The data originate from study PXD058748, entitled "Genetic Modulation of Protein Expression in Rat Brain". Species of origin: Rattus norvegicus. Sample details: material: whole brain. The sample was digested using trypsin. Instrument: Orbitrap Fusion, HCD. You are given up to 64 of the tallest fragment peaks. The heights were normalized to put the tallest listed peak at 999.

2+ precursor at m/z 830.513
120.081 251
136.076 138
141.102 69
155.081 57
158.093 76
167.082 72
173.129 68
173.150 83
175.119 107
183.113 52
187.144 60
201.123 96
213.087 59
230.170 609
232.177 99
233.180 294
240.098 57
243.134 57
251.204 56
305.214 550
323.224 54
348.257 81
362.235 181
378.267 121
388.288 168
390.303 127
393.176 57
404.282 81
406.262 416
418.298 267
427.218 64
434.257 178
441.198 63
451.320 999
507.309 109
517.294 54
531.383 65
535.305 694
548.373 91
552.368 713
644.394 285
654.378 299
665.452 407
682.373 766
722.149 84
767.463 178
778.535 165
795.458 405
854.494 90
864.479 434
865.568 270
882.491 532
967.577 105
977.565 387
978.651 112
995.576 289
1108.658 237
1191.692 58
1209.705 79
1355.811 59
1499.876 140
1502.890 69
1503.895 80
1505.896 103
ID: [TMTpro]-TEFLSLLTK[TMTpro] [0.99]
Modified residues: a TMTpro tag on the N-terminus and a TMTpro tag on K9; Molecular formula: C65[13C]14H132N12[15N]4O21; Protein match: Unconventional myosin-Ie (Myo1e, Q63356); Position in protein: 851-859; Precursor neutral mass: 1659.011 Da; Order not shown by the fragments: none
Assignments:
451.320,y1
552.368,y2
665.452,y3
778.535,y4
865.568,y5
978.651,y6
406.262,b1
535.305,b2
682.373,b3
795.458,b4
882.491,b5
995.576,b6
1108.658,b7
1209.705,b8
517.294,b2-H2O
864.479,b5-H2O
977.565,b6-H2O
1191.692,b8-H2O
378.267,a1
507.309,a2
654.378,a3
767.463,a4
854.494,a5
967.577,a6
173.129,int. LS-CO
183.113,int. LS-H2O
201.123,int. LS
120.081,imm. F
305.214,tag ion